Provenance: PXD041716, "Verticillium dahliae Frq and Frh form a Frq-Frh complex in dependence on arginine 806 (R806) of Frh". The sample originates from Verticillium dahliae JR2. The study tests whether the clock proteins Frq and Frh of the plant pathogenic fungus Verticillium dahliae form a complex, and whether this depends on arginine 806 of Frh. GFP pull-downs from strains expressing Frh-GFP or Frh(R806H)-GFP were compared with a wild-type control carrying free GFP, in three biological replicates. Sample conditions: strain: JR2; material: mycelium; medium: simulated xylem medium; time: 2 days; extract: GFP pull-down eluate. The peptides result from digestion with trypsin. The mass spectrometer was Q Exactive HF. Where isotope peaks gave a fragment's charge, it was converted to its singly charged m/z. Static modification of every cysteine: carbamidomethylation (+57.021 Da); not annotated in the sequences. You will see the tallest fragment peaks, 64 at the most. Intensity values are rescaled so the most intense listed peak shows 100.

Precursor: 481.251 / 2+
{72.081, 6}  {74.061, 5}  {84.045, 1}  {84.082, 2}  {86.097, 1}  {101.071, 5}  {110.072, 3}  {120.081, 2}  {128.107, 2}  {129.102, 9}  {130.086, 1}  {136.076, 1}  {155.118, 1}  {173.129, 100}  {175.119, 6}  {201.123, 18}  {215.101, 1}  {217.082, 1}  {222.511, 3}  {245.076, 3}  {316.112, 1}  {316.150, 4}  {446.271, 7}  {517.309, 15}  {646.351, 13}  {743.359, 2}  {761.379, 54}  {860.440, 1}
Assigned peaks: 72.081 (imm V), 74.061 (a1), 84.045 (imm E-18), 86.097 (imm L/I), 173.129 (a2), 175.119 (y1), 201.123 (b2), 215.101 (int. VD), 217.082 (int. DE-28), 245.076 (int. DE), 316.112 (int. DEA), 316.150 (b3), 446.271 (y4), 517.309 (y5), 646.351 (y6), 761.379 (y7), 860.440 (y8)
Likeliest peptide: TVDEAGTIR
Estimated confidence: near certain, 99%
Elemental formula: C39H68N12O16
Theoretical neutral mass: 960.4876 Da
Backbone bonds with an ion: 6 of 8
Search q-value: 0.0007